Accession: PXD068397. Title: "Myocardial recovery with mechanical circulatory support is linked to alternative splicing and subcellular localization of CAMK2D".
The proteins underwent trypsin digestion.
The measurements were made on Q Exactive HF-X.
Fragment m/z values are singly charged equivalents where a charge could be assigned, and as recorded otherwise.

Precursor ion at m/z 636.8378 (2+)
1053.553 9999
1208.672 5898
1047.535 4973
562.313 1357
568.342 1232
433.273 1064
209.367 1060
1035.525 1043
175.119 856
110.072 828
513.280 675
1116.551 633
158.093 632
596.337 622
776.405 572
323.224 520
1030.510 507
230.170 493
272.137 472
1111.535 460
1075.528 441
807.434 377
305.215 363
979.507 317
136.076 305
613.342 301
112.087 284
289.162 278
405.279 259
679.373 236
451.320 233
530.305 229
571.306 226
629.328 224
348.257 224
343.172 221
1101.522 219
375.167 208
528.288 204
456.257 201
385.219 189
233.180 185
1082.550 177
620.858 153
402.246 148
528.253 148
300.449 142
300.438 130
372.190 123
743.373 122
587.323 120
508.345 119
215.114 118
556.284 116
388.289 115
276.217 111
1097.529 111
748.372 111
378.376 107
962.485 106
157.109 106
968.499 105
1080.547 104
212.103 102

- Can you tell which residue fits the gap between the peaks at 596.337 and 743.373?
  The interval measures 147.036 and matches methionine (M) with oxidation, residue mass 147.035.

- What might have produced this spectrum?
  [TMTpro]-QYM[Oxidation]QLGGR
Confidence: 99%

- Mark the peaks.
    112.087 R-NH3 immonium
  136.076 Y immonium
  157.109 y1-H2O
  158.093 y1-NH3
  175.119 y1
  215.114 y2-NH3
  272.137 y3-NH3
  289.162 y3
  305.215 cleaved tag
  385.219 y4-NH3
  402.246 y4
  405.279 a1
  433.273 b1
  513.280 y5-NH3
  530.305 y5
  568.342 a2
  596.337 b2
  613.342 y6-CH4SO
  679.373 b3-CH4SO
  743.373 b3
  776.405 y7-CH4SO
  807.434 b4-CH4SO
  1080.547 b7-H2O